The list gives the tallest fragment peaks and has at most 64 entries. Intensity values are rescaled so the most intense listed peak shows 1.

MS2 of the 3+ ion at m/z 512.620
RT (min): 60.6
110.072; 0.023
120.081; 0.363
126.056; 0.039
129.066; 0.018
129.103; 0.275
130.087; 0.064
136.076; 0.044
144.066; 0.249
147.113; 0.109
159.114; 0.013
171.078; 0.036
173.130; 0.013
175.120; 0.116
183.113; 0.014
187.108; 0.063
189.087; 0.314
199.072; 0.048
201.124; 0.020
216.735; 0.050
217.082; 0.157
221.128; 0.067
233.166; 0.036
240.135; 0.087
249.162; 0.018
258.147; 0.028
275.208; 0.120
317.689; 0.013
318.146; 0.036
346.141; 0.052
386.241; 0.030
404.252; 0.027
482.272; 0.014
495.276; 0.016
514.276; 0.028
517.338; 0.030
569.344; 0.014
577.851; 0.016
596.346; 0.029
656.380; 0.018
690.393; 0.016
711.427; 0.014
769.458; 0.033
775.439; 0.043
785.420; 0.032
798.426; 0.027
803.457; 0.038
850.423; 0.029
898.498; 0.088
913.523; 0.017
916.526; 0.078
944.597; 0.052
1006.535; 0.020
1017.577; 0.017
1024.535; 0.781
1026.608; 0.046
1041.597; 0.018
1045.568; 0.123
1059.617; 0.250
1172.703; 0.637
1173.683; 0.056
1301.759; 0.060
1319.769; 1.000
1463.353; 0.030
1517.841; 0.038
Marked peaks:
- 147.11: y1 +K
- 275.21: y2 +K
- 404.25: y3 +E
- 517.34: y4 +I
- 944.60: y8
- 1059.62: y9 +D
- 1172.70: y10 +L
- 1319.77: y11 +F
- 217.08: b2 +DT
- 129.10: y1-H2O
- 130.09: y1-NH3
- 386.24: y3-H2O
- 1041.60: y9-H2O
- 577.85: y10-H2O^2+
- 1301.76: y11-H2O
- 199.07: b2-H2O
- 346.14: b3-H2O
- 189.09: a2
- 240.14: int EK-H2O
- 258.15: int EK
- 120.08: F immonium
Rank 1: DTFLDRTGLIEKK (confidence 0.99)
Modified residues: none
Calculated mass: 1534.8355 Da
Matched intensity: 60%
Bonds covered: 8 of 12
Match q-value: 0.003
Protein match: Kanadaptin (SLC4A1AP, Q9BWU0)
Residues whose order the peaks leave open: D1-T2, R6-L9

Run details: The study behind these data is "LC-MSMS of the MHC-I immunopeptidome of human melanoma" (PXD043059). Sample species: Homo sapiens. The sample: extract: MHC class I immunoprecipitated peptides. No protease step here; the peptides were measured undigested. Measured on orbitrap.